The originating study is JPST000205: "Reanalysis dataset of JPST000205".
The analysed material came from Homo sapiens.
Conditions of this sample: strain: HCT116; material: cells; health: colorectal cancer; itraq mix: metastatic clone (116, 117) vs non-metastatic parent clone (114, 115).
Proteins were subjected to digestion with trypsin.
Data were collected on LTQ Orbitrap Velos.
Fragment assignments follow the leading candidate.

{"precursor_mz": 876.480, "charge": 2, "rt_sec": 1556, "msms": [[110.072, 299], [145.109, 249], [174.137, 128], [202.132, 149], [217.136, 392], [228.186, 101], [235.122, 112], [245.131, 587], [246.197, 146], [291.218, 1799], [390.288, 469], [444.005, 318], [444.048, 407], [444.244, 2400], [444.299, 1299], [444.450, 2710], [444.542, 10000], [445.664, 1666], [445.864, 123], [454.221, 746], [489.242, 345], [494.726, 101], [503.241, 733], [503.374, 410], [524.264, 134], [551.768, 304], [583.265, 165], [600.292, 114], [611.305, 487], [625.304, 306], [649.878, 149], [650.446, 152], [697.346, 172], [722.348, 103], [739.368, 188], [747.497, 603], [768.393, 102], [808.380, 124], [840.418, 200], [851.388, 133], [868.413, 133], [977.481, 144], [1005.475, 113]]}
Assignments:
291.22	y1
390.29	y2
503.37	y3
650.45	y4
747.50	y5
649.88	y9++
202.13	b1
454.22	b3
583.27	b4
739.37	b5
868.41	b6
1005.48	b7
503.24	b7++
551.77	b8++
625.30	b9++
722.35	b5-NH3
851.39	b6-NH3
494.73	b7-NH3++
174.14	a1
840.42	a6
977.48	a7
110.07	H immonium
145.11	cleaved tag
Possible identities: {"(+144.10)-GHDEREHPFLVK(+144.10)": "99%"}
Monoisotopic mass: 1750.9358 Da
Matched intensity: 26%
Bonds covered: 10 of 11
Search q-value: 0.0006
Neutral mass: 1750.945 Da
Residues whose order the peaks leave open: H2-D3